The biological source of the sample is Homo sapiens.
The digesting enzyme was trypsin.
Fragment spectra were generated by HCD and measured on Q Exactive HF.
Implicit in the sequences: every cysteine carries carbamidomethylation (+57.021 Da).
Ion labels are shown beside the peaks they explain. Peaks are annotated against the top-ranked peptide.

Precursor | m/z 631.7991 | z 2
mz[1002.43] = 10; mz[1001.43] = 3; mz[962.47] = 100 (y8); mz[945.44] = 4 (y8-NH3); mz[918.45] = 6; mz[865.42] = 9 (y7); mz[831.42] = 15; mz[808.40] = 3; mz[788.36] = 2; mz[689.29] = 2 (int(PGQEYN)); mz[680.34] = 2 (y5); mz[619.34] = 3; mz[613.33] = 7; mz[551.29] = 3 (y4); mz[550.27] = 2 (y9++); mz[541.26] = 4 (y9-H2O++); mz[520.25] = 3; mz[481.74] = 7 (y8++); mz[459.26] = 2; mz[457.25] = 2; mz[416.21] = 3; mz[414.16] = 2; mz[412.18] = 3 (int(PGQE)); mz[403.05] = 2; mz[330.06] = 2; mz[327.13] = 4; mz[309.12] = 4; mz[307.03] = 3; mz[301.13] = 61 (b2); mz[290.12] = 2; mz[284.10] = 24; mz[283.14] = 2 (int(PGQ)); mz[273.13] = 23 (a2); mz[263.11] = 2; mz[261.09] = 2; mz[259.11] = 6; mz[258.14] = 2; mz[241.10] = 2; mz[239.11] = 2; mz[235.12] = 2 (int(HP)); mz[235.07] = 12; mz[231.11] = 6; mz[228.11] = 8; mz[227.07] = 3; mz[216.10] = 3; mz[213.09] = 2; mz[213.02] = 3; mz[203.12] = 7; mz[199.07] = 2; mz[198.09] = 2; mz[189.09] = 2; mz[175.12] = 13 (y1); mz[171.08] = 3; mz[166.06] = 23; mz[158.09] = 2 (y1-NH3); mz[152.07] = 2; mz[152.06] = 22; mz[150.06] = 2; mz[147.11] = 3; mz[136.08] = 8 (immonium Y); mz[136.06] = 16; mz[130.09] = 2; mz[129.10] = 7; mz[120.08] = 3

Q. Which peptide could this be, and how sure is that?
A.
#1 YHPGQEYNVR - 0.99

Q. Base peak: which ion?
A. At m/z 962.47: y8, corresponding to the last 8 residues (PGQEYNVR), charge 1+.

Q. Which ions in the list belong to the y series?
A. y1, y4, y5, y7, y8 and y9.

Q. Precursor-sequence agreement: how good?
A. The calculated m/z is 631.7993, so the error is -0.3 ppm.